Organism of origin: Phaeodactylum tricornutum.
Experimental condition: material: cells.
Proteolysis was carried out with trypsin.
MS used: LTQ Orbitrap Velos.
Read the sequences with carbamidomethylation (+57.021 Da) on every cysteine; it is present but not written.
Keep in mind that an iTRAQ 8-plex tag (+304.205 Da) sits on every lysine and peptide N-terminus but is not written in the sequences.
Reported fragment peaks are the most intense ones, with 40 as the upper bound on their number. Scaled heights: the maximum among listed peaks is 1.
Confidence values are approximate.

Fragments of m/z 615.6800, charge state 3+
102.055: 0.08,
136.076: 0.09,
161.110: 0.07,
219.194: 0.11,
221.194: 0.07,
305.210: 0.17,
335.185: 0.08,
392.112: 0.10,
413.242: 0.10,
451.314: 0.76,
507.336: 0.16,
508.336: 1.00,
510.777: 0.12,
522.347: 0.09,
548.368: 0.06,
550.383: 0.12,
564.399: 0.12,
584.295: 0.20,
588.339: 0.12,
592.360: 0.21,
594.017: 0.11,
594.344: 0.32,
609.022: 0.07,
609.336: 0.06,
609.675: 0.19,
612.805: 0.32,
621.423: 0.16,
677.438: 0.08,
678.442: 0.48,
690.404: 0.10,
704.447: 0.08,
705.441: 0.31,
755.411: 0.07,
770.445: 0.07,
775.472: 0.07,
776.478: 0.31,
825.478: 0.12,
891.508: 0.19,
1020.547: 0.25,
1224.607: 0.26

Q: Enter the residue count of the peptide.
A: Length: 12 residues.

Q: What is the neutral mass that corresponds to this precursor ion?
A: First m/z − 1.00728, then × 3: 1844.018 Da.

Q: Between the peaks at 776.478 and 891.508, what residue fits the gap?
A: The gap comes to 115.030. The residue that fits is aspartate (D), residue mass 115.027.

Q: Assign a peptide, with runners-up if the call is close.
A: SSILADEM[+15.9949]GLGK
How sure: confident

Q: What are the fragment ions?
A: [(508.336, "y2"), (451.314, "y1"), (678.442, "y4"), (594.344, "prec-CH4SO+++"), (705.441, "b4"), (776.478, "b5"), (1224.607, "b9"), (1020.547, "b7"), (592.360, "b3"), (609.675, "prec-H2O+++"), (891.508, "b6"), (305.210, "whole tag"), (621.423, "y3"), (825.478, "y5"), (413.242, "y5++"), (392.112, "internal-DEM[+15.9949]"), (102.055, "Imm-E")]